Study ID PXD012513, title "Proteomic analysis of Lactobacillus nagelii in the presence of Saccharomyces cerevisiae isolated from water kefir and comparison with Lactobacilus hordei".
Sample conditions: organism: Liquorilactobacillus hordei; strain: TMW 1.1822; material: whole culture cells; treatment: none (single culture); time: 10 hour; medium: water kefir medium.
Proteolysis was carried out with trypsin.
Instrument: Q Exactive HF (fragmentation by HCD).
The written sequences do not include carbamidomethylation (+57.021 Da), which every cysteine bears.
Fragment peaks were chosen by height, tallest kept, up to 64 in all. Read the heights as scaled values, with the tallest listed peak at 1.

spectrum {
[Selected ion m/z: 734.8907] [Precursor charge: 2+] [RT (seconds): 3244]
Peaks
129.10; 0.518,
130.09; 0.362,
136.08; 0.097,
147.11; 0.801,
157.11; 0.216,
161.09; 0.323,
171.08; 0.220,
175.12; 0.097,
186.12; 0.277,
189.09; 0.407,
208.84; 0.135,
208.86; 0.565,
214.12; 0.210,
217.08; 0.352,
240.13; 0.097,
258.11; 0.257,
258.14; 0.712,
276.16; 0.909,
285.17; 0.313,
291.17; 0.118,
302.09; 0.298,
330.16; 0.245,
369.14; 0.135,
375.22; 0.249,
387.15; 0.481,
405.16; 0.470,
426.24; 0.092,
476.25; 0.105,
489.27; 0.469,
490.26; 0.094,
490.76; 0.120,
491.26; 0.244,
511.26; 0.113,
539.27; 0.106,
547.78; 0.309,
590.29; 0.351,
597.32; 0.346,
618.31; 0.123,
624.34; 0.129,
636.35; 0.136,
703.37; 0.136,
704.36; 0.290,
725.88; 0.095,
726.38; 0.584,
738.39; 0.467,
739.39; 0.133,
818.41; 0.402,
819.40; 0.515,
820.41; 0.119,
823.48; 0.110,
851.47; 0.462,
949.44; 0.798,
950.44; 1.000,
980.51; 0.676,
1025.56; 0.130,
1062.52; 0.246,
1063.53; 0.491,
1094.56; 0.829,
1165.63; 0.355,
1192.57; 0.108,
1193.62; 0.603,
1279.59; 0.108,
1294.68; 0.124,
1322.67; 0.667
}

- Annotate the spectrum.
  129.10 y1-H2O
130.09 y1-NH3
147.11 y1
186.12 internal-NV-CO
214.12 internal-NV
258.14 y2-H2O
276.16 y2
285.17 b2
375.22 y3
426.24 b7++
489.27 y4
490.76 b8++
511.26 b4
539.27 b9-NH3++
547.78 b9++
597.32 b10++
618.31 y5
624.34 b5
725.88 precursor-H2O++
726.38 precursor-NH3++
738.39 b6
823.48 a7
851.47 b7
980.51 b8
1094.56 b9
1165.63 a10
1193.62 b10
1294.68 y11-H2O
1322.67 b11

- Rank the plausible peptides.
  RQPELNIENVEK
P(correct): 0.99
Probable second peptide in the scan: TSSEIMDINNASGK [z=2] - b2 189.09, y3 291.17, b4 405.16, y5 476.25, y6 590.29, y7 703.37, y9 949.44, y10 1062.52